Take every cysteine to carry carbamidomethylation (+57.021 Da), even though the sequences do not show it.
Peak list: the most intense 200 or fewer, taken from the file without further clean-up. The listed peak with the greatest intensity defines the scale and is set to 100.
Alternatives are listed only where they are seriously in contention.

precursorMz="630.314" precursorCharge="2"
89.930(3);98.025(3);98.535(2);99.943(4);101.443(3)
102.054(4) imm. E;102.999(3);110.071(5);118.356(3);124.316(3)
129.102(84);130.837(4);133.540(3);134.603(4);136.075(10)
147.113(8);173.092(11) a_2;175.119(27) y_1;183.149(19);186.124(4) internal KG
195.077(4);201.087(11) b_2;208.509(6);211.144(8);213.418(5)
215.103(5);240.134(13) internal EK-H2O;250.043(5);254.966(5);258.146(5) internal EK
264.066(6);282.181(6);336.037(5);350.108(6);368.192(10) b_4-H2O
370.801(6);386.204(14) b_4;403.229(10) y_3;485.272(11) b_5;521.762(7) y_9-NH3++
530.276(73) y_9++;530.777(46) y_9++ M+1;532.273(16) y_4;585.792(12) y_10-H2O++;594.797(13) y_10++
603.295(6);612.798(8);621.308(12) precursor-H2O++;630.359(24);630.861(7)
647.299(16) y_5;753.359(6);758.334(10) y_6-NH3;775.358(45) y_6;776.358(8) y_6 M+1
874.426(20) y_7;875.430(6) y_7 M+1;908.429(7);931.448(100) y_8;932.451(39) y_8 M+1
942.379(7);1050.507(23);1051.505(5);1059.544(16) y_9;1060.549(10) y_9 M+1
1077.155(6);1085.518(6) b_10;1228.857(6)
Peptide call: AEKGVQDEIDR (0.99)
Modifications: none
Molecular formula: C51H86N16O21
Theoretical neutral mass: 1258.6153 Da
Intensity explained: 64%
Backbone bonds with an ion: 9 of 10
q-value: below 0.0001
From protein: succinate dehydrogenase (sdhA, A0A0S3UKA6)
Location: 499-509

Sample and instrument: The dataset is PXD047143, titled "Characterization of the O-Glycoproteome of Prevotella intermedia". Taxon: Prevotella intermedia ATCC 25611 = DSM 20706. Cells lysed and fractionated; SDS-PAGE into 12 gel segments, in-gel trypsin digestion; Dionex UHPLC with Orbitrap Fusion Lumos, FAIMS, HCD/CID/ETD/EThcD. Recorded for this sample: strain: ATCC 25611. The digest was prepared with trypsin. The measurements were made on Orbitrap Fusion Lumos.